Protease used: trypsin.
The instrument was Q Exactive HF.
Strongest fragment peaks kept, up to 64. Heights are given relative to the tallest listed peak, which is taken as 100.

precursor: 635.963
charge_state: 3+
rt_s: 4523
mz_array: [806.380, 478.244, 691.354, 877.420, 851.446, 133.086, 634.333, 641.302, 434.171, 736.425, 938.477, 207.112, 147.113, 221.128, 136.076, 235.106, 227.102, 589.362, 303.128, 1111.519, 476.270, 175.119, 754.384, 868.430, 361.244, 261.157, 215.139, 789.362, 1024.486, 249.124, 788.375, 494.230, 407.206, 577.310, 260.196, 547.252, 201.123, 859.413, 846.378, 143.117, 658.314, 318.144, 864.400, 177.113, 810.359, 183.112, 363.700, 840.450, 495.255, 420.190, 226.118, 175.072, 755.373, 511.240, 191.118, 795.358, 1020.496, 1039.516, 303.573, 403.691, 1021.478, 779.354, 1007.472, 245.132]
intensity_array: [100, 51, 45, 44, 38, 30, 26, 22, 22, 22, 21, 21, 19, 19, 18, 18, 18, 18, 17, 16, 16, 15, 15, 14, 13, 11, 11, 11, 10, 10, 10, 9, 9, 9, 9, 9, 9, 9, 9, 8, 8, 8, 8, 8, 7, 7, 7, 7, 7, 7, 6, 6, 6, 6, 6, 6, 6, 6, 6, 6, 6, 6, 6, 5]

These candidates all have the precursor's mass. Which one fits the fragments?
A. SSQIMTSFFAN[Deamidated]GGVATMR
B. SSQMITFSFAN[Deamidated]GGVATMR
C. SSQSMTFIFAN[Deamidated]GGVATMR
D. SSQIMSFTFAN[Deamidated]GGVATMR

B
In terms of matched b and y ions, the counts are 13 for A, 16 for B, 12 for C and 13 for D.

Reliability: almost certain
Annotation:
- b2, 175.072
- y1, 175.119
- internal FS-CO, 207.112
- internal IT, 215.139
- internal TF-CO, 221.128
- internal FS, 235.106
- internal MI, 245.132
- internal TF, 249.124
- b3, 303.128
- y8²⁺, 403.691
- y3, 407.206
- b4, 434.171
- y4, 478.244
- b5, 547.252
- y5, 577.310
- y6, 634.333
- y7, 691.354
- y8-H2O, 788.375
- y8-NH3, 789.362
- b7, 795.358
- y8, 806.380
- y9-H2O, 859.413
- b8-H2O, 864.400
- y9, 877.420
- y10-NH3, 1007.472
- y10, 1024.486
- y11, 1111.519